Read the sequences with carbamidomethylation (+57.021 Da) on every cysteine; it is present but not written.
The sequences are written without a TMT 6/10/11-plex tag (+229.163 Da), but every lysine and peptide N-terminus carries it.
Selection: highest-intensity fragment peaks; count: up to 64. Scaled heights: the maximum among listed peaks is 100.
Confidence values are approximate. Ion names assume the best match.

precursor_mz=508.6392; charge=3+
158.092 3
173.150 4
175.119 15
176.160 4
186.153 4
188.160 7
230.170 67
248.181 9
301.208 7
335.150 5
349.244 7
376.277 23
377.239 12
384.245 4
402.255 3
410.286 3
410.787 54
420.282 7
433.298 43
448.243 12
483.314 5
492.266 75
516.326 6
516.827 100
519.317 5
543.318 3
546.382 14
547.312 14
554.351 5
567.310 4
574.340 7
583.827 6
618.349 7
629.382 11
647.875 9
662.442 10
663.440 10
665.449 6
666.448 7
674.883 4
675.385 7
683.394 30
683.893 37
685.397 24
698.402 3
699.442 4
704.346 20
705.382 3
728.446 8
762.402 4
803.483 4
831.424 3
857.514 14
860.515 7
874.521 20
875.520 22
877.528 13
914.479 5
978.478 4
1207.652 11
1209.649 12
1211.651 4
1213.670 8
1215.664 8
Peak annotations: y1 +K at 376.277; y3^2+ +SK at 410.787; y5^2+ +PD at 516.827; y6^2+ +D at 574.340; b1 +F at 377.239; b2 +D at 492.266; b4 +PD at 704.346; a1 at 349.244; cleaved tag at 230.170
Proposed sequence: FDPDSKK (confidence 0.95)
Modifications: only the fixed ones
Molecular formula: C61[13C]12H117N12[15N]3O19
Monoisotopic mass: 1522.8964 Da
Cleavages seen: 4 of 6
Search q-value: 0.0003
Neutral mass: 1522.896 Da

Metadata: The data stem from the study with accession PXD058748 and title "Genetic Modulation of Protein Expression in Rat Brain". Origin (species): Rattus norvegicus. Experimental condition: material: whole brain. Digestion was done with trypsin. The peptide ions were fragmented by HCD; the mass spectrometer was Orbitrap Fusion.